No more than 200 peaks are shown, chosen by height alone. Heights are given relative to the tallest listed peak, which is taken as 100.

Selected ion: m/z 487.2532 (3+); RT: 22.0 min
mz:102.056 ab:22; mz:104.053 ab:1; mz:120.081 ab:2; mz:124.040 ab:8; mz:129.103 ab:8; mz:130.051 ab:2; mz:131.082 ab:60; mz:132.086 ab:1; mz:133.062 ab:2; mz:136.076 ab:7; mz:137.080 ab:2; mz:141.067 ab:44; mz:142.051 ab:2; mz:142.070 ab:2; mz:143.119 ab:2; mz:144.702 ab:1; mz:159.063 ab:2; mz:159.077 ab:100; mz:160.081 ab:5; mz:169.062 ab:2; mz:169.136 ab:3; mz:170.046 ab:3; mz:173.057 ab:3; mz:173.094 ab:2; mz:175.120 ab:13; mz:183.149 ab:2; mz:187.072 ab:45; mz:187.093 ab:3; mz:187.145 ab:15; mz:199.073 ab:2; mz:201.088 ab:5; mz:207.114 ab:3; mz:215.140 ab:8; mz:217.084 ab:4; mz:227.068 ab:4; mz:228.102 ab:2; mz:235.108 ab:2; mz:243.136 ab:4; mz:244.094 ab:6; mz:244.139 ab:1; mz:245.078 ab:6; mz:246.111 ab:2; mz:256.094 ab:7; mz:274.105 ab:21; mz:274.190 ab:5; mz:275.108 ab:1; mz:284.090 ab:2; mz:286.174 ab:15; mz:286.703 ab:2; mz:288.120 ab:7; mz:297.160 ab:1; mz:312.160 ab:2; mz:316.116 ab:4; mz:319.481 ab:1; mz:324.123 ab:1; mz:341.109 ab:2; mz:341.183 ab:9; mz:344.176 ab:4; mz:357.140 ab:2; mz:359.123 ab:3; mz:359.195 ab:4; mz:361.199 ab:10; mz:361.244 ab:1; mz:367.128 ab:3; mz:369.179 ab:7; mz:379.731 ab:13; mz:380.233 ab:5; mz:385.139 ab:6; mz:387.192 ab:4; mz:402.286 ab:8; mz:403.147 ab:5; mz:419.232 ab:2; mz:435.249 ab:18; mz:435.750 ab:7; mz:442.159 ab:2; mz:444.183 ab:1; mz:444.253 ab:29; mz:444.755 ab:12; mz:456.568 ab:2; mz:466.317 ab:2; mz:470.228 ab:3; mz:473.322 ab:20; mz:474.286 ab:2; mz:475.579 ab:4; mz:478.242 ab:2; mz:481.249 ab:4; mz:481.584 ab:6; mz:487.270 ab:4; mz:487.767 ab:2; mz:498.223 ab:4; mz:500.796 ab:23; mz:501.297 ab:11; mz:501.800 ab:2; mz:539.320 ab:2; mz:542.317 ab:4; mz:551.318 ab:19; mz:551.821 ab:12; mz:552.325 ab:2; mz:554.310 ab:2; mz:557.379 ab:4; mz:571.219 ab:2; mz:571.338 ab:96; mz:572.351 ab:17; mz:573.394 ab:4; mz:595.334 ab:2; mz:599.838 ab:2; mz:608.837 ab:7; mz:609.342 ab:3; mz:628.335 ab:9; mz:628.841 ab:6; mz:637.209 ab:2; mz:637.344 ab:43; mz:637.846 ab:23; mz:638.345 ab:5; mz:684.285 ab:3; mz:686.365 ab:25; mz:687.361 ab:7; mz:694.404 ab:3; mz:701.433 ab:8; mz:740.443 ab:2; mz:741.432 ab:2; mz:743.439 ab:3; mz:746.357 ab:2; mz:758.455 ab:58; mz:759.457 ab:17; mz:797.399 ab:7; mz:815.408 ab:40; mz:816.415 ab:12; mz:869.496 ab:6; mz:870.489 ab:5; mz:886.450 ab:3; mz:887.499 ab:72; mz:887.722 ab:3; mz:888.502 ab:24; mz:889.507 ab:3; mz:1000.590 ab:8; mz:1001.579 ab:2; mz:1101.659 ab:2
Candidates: {"GEGDTIEGEVAKVR": "99%"}
Modifications: none
Precursor error: +4.3 ppm
Cleavages seen: 11 of 13
Measured neutral mass: 1458.738 Da
Annotated peaks:
m/z 102.056: imm(E)
m/z 159.077: a2
m/z 160.081: a2 isotope
m/z 169.062: b2-H2O
m/z 173.057: internal GD
m/z 175.120: y1
m/z 187.072: b2
m/z 187.145: internal TI-CO
m/z 199.073: internal DT-H2O
m/z 215.140: internal TI
m/z 217.084: internal DT
m/z 243.136: internal IE
m/z 244.094: b3
m/z 244.139: internal IE isotope
m/z 256.094: internal GDT-H2O
m/z 274.105: internal GDT
m/z 274.190: y2
m/z 275.108: internal GDT isotope
m/z 316.116: internal EGE
m/z 341.109: b4-H2O
m/z 359.123: b4
m/z 379.731: y7^2
m/z 380.233: y7^2 isotope
m/z 387.192: internal GDTI
m/z 402.286: y3
m/z 403.147: internal EGDT
m/z 435.249: y8-H2O^2
m/z 435.750: y8-H2O^2 isotope
m/z 442.159: b5-H2O
m/z 444.253: y8^2
m/z 444.755: y8^2 isotope
m/z 473.322: y4
m/z 481.249: precursor-H2O^3
m/z 481.584: precursor-H2O^3 isotope
m/z 500.796: y9^2
m/z 501.297: y9^2 isotope
m/z 501.800: y9^2 2nd isotope
m/z 542.317: y10-H2O^2
m/z 551.318: y10^2
m/z 551.821: y10^2 isotope
m/z 552.325: y10^2 2nd isotope
m/z 608.837: y11^2
m/z 609.342: y11^2 isotope
m/z 628.335: y12-H2O^2
m/z 628.841: y12-H2O^2 isotope
m/z 637.344: y12^2
m/z 637.846: y12^2 isotope
m/z 638.345: y12^2 2nd isotope
m/z 684.285: b7-H2O
m/z 701.433: y6
m/z 740.443: y7-H2O
m/z 741.432: y7-NH3
m/z 758.455: y7
m/z 759.457: y7 isotope
m/z 869.496: y8-H2O
m/z 887.499: y8
m/z 888.502: y8 isotope
m/z 889.507: y8 2nd isotope
m/z 1000.590: y9

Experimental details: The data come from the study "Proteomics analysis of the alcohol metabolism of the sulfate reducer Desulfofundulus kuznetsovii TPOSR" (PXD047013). Sample source (organism): Desulfofundulus sp. TPOSR. The sample: strain: TPOSR (DSM 110707); genome: GCF_011393055.1; material: cells; time: mid-exponential phase. Protein cleavage by trypsin. MS2 spectra: HCD, acquired on Orbitrap Exploris 480.